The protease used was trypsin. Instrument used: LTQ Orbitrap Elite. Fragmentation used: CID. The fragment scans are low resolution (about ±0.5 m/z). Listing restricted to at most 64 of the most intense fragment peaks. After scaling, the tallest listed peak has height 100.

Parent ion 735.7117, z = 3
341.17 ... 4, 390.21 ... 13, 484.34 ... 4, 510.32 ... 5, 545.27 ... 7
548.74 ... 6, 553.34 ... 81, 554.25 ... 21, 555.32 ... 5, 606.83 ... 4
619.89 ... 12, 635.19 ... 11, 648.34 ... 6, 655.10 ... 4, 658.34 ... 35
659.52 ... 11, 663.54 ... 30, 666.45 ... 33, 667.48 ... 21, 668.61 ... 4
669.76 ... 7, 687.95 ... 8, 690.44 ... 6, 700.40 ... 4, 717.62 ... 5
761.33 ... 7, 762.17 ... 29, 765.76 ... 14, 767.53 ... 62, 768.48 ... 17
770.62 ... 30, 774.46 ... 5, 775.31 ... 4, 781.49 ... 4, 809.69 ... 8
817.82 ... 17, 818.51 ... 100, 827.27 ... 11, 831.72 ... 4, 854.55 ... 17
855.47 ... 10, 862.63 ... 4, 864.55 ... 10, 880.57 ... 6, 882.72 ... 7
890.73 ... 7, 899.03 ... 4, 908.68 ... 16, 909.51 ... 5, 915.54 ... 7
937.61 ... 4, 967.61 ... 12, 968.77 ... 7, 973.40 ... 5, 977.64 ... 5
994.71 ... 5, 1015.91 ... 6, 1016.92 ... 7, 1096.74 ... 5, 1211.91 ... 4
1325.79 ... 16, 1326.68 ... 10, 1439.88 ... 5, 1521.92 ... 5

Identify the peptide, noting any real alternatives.
- NPFGEIPVLEDGGLTLYQSR, near certain

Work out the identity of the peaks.
341.17	b3-18
390.21	y3
545.27	b5
553.34	y4
554.25	y4 isotope
619.89	y11^2
635.19	b12^2
648.34	y5-18
658.34	b6
659.52	b6 isotope
663.54	b13^2
666.45	y5
767.53	y6
768.48	y6 isotope
770.62	b15^2
774.46	y14^2
827.27	b16^2
854.55	b8
855.47	b8 isotope
862.63	y7-18
880.57	y7
908.68	b17^2
937.61	y8
967.61	b9
968.77	b9 isotope
977.64	y9-17
994.71	y9
1096.74	b10
1325.79	b13
1326.68	b13 isotope
1521.92	b15-18

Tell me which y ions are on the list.
y3, y4, y5, y6, y7, y8, y9, y11 and y14.

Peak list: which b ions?
b5, b6, b8, b9, b10, b12, b13, b15, b16 and b17.